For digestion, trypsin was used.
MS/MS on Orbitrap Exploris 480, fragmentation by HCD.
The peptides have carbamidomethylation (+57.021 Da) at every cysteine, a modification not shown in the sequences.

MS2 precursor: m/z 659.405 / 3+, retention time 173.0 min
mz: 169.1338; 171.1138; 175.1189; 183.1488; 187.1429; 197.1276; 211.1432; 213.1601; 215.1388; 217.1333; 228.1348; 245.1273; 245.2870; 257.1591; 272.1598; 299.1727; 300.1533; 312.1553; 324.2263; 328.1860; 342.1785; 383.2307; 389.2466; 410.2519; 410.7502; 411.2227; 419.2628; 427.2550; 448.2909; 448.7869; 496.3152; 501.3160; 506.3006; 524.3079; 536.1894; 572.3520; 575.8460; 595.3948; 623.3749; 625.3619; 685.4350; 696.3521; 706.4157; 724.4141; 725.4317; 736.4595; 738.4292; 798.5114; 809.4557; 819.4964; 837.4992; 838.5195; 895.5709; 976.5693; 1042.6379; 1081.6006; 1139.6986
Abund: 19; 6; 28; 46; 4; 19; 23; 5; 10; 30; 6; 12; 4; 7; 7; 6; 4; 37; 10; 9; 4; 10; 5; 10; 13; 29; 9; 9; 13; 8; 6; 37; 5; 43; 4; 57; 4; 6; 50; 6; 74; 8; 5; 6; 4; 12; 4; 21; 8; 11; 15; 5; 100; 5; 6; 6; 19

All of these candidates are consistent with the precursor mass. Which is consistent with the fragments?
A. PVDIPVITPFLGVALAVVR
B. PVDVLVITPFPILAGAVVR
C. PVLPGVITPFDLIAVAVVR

Answer: B

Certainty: 99%
Identified fragments:
- y1, 175.12
- y5, 501.32
- y6, 572.35
- y7, 685.44
- y8, 798.51
- y9, 895.57
- y9++, 448.29
- y10, 1042.64
- y11, 1139.70
- b2, 197.13
- b3, 312.16
- b4, 411.22
- b5, 524.31
- b6, 623.37
- b7, 736.46
- b8, 837.50
- y2-NH3, 257.16
- b5-H2O, 506.30
- b8-H2O, 819.50
- a2, 169.13
- a4, 383.23
- a5, 496.32
- int AV, 171.11
- int PI-CO, 183.15
- int IT-CO, 187.14
- int PI, 211.14
- int VL, 213.16
- int IT, 215.14
- int PF-CO, 217.13
- int GAV, 228.13
- int PF, 245.13
- int AGAV, 299.17
- int PIL, 324.23
- int DVL, 328.19
- int PFP, 342.18
- int VDVL, 427.26